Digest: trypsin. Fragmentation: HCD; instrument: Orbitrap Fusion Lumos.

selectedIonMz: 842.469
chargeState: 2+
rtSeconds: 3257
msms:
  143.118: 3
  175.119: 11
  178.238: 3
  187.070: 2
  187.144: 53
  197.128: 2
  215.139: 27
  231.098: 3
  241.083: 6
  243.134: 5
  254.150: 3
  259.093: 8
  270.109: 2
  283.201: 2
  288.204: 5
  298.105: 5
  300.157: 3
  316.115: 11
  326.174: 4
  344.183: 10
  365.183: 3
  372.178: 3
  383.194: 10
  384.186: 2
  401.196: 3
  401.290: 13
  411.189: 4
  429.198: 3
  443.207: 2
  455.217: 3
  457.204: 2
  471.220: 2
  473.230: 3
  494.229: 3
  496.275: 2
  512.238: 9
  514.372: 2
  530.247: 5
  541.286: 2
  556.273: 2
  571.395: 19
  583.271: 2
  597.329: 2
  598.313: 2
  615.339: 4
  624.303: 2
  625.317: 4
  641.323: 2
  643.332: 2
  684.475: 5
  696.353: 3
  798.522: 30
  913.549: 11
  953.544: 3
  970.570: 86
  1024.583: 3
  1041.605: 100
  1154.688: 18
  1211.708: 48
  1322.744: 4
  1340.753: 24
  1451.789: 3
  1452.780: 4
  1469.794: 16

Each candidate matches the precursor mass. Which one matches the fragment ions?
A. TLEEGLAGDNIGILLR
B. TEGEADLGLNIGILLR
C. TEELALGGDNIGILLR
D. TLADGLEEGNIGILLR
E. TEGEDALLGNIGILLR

TLEEGLAGDNIGILLR, option A. Ion types: b and y; matched: 19 for A, 8 for B, 12 for C, 10 for D and 8 for E.

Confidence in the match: 99%
Fragment assignments:
  175.119 y1
  187.070 EG internal
  187.144 a2
  197.128 b2-H2O
  215.139 b2
  231.098 EE-CO internal
  241.083 EE-H2O internal
  243.134 LE internal
  259.093 EE internal
  288.204 y2
  298.105 EEG-H2O internal
  300.157 EGL internal
  316.115 EEG internal
  326.174 b3-H2O
  344.183 b3
  372.178 LEE internal
  401.290 y3
  429.198 LEEG internal
  455.217 b4-H2O
  473.230 b4
  512.238 b5-H2O
  514.372 y4
  530.247 b5
  571.395 y5
  615.339 a6
  625.317 b6-H2O
  643.332 b6
  684.475 y6
  696.353 b7-H2O
  798.522 y7
  913.549 y8
  953.544 y9-NH3
  970.570 y9
  1024.583 y10-NH3
  1041.605 y10
  1154.688 y11
  1211.708 y12
  1322.744 y13-H2O
  1340.753 y13
  1451.789 y14-H2O
  1452.780 y14-NH3
  1469.794 y14